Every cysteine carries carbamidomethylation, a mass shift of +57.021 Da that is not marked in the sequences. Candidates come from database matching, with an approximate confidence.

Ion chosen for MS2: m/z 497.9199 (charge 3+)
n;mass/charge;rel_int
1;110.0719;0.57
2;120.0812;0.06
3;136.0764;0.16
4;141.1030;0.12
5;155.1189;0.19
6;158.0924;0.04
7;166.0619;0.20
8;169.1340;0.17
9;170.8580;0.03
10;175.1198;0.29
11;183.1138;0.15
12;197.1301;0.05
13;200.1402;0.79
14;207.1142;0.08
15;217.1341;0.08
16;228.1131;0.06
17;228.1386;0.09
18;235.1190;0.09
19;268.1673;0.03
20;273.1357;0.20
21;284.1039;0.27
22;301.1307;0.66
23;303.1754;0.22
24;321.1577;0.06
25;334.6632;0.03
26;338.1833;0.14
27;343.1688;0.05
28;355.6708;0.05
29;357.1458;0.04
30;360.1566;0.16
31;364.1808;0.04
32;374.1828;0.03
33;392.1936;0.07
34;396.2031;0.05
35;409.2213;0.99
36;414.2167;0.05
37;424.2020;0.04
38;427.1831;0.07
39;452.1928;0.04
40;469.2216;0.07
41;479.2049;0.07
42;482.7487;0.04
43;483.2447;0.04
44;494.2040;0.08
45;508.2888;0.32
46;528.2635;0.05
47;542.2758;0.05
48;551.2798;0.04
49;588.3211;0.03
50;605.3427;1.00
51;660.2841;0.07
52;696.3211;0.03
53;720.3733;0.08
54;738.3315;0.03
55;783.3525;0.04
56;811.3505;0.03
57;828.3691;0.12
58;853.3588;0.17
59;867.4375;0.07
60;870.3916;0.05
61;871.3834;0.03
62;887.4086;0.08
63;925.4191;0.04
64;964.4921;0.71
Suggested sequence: NIYHPFDPVAYR (confidence 99%)
Modifications: none
Chemical formula: C71H98N18O18
From protein: Triacylglycerol hydrolase DDHD2 (DDHD2, O94830)
Protein's organism: Homo sapiens
Cleavage: one end was not made by the enzyme
Order taken from the database: N1-I2
Fragment assignments: H immonium 110.0719, F immonium 120.0812, Y immonium 136.0764, y1-NH3 158.0924, internal PV-CO 169.1340, y1 175.1198, internal PV 197.1301, a2 200.1402, b2 228.1386, internal HP 235.1190, internal PVA 268.1673, internal YH-CO 273.1357, internal YH 301.1307, y5²⁺ 303.1754, y2-NH3 321.1577, y2 338.1833, internal PFD 360.1566, y3-NH3 392.1936, y3 409.2213, internal IYH 414.2167, y8²⁺ 482.7487, y4 508.2888, b4 528.2635, y9²⁺ 551.2798, y5-NH3 588.3211, y5 605.3427, y6 720.3733, y7 867.4375, b7 887.4086, y8 964.4921

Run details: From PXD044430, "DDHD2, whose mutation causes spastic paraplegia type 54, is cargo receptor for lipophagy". Organism(s): Homo sapiens. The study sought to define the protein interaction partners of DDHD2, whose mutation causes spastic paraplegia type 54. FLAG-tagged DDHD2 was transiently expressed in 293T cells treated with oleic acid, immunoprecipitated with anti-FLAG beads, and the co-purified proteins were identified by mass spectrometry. Sample conditions: strain: 293T; material: cell lysate; genotype: FLAG-DDHD2 overexpression; treatment: oleic acid; extract: anti-FLAG immunoprecipitation. The proteins had been digested by trypsin. Recorded with HCD fragmentation (instrument: Orbitrap Fusion Lumos).